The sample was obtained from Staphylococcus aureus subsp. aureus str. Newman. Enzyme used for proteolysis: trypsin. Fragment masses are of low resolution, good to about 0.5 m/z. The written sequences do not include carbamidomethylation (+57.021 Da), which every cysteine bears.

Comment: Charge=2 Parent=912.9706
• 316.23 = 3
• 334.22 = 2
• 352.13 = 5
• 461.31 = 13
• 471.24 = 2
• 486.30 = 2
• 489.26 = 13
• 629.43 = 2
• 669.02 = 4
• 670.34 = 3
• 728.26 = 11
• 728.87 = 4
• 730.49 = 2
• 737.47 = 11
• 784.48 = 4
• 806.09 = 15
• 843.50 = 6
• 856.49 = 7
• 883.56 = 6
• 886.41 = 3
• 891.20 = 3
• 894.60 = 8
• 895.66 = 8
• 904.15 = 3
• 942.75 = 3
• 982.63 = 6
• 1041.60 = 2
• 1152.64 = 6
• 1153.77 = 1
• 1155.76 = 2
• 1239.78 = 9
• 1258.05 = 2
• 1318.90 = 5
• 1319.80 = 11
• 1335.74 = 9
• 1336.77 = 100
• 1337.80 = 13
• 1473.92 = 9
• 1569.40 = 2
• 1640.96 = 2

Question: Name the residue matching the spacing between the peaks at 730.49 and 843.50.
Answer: The spacing comes out at 113.01. That corresponds to leucine or isoleucine (L/I), residue mass 113.08.

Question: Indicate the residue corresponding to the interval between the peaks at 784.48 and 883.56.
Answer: The spacing comes out at 99.08. That corresponds to valine (V), residue mass 99.07.

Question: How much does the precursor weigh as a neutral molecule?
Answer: Multiplying (m/z − 1.00728) by 2 gives a neutral mass of 1823.927 Da.

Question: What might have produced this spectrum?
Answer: ITHHPSGIVVNNQNER(+10), probability 99%

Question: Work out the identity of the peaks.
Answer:
b3-H2O: 334.22
a4: 461.31
b4-H2O: 471.24
b4: 489.26
y12++: 669.02
y5: 670.34
b7: 730.49
y13++: 737.47
y6: 784.48
y14++: 806.09
b8: 843.50
y15++: 856.49
y7: 883.56
precursor-H2O++: 904.15
b9: 942.75
y8: 982.63
b10: 1041.60
y10: 1152.64
y10 M+1: 1153.77
b11: 1155.76
y11: 1239.78
y12-H2O: 1318.90
y12-NH3: 1319.80
y12: 1336.77
y12 M+1: 1337.80
y13: 1473.92
b15: 1640.96